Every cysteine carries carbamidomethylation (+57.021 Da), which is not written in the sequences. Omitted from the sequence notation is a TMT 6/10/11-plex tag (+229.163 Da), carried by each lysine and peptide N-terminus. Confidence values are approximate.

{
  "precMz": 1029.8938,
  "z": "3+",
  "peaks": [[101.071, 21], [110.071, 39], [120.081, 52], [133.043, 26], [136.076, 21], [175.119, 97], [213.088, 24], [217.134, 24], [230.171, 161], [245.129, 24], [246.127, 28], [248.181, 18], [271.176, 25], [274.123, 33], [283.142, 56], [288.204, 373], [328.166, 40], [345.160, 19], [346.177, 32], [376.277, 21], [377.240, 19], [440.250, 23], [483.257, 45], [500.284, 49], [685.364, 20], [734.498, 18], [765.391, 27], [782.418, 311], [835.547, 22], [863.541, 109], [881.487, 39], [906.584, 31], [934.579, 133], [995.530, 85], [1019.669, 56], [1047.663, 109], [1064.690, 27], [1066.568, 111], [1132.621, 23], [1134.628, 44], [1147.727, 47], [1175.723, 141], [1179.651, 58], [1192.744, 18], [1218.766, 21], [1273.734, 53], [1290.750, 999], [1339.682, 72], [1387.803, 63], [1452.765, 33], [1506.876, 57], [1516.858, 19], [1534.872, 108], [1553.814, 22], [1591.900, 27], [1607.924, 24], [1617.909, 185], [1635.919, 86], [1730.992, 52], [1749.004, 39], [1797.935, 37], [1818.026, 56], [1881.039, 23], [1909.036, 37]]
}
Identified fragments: y1 175.119, y2 288.204, y4 500.284, y6 685.364, y7 782.418, y8 881.487, y9 995.530, y10 1066.568, y11 1179.651, y12 1339.682, y13 1452.765, y14 1553.814, y16 1797.935, b1 377.240, b2 734.498, b3 863.541, b4 934.579, b5 1047.663, b6 1175.723, b7 1290.750, b8 1387.803, b9 1534.872, b10 1635.919, b11 1749.004, b12 1909.036, y2-17 271.176, y4-17 483.257, y7-17 765.391, b7-17 1273.734, b9-18 1516.858, b10-18 1617.909, b11-18 1730.992, a3 835.547, a4 906.584, a5 1019.669, a6 1147.727, a9 1506.876, a10 1607.924, a12 1881.039, int DP 213.088, int PF-28 217.134, int PF 245.129, int LC-28 246.127, int LC 274.123, int PGQ 283.142, int PFT-18 328.166, int CLA 345.160, int PFT 346.177, imm Q 101.071, imm F 120.081, imm C(cam) 133.043, intact tag 230.171
Top candidate: FKEALQDPFTLCLANVPGQPDLR
Chance of being right: 0.99
Not ruled out: n/a
Modified residues: only the fixed ones; Elemental formula: C134[13C]8H225N33[15N]2O39S; Precursor mass error: -1.1 ppm; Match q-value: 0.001; Protein: Protein KHNYN (KHNYN, O15037); Observed mass: 3086.660 Da

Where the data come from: The specimen is from Homo sapiens. Proteins were proteolysed with trypsin. The instrument was Q Exactive HF-X. The peak lists were processed by MaxQuant, which moves fragments of known charge to their 1+ m/z.